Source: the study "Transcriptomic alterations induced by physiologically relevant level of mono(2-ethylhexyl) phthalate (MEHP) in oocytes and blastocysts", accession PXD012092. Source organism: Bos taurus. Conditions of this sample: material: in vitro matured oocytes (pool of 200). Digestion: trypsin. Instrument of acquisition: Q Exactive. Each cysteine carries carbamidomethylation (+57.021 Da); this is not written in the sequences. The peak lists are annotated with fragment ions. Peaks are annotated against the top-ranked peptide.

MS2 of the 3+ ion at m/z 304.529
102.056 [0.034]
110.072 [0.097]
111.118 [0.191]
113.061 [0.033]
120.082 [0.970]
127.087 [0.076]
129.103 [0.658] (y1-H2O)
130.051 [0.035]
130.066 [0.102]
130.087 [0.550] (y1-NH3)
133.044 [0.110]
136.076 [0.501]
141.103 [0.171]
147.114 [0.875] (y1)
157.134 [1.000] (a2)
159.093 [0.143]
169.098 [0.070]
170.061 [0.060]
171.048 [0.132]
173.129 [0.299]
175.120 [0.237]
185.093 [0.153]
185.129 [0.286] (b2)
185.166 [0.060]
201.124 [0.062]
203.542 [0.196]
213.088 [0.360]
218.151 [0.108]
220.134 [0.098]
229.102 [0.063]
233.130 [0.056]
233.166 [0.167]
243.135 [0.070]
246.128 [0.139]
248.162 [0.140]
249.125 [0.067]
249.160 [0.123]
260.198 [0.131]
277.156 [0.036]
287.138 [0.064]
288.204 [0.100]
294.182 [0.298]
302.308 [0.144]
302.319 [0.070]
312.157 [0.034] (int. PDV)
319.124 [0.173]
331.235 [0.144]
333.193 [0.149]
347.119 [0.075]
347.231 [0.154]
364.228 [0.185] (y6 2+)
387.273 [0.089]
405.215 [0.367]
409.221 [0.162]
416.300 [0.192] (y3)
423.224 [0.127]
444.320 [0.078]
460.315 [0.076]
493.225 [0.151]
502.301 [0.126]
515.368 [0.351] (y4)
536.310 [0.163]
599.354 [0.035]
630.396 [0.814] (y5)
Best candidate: IAPDVLRK 98%
Modifications: none | Precursor neutral mass: 910.565 Da